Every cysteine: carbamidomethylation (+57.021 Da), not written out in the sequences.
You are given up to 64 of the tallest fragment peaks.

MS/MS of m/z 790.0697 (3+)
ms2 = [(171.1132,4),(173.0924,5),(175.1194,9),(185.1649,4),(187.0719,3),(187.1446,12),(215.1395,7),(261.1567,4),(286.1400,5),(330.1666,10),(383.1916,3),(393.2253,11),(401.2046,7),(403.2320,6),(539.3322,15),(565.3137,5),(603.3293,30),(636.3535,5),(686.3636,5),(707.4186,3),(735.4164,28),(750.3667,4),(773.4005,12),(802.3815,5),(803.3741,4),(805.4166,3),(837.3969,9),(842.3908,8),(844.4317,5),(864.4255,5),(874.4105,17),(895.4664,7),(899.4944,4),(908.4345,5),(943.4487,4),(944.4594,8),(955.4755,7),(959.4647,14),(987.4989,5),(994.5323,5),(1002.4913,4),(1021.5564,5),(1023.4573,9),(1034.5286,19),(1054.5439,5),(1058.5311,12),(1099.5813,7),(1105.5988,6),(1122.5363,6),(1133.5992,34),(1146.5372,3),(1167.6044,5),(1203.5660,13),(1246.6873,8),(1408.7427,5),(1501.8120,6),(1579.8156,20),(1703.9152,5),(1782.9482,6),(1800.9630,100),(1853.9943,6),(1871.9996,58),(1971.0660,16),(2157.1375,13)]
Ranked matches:
1) GITNLHVPSDVIVDASM[Oxidation]PAM[Oxidation]IR (confident)
Modifications: oxidation on M17 and oxidation on M20 | Theoretical neutral mass: 2367.1927 Da | Precursor mass error: -2.3 ppm | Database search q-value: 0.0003 | Protein: Isocitrate dehydrogenase [NADP] (icd2, A0ABY3ZAJ5) | Location: 335-356 | Species: Streptomyces rimosus | Precursor neutral mass: 2367.187 Da
Peak assignments: 1133.5992: b11 | 603.3293: y5 | 735.4164: b7 | 1034.5286: b10 | 539.3322: y5-CH4SO | 959.4647: y9-CH4SO | 773.4005: y7-CH4SO | 1058.5311: y10-CH4SO | 175.1194: y1 | 837.3969: y7 | 1023.4573: y9 | 1246.6873: b12 | 1105.5988: a11 | 1122.5363: y10 | 844.4317: y8-CH4SO | 636.3535: b6 | 286.1400: int. VDA | 686.3636: y6-CH4SO | 908.4345: y8 | 171.1132: b2 | 750.3667: y6 | 707.4186: a7

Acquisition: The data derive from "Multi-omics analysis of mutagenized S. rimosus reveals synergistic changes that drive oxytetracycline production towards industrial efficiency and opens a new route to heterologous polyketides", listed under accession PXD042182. The sample derives from Streptomyces rimosus subsp. rimosus. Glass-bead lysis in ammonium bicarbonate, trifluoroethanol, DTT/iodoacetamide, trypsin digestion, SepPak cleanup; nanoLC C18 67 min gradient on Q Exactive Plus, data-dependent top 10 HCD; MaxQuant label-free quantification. Experimental condition: material: cells. The sample was digested using trypsin. Processing: isotope clusters collapsed and converted to charge 1; other peaks left as measured.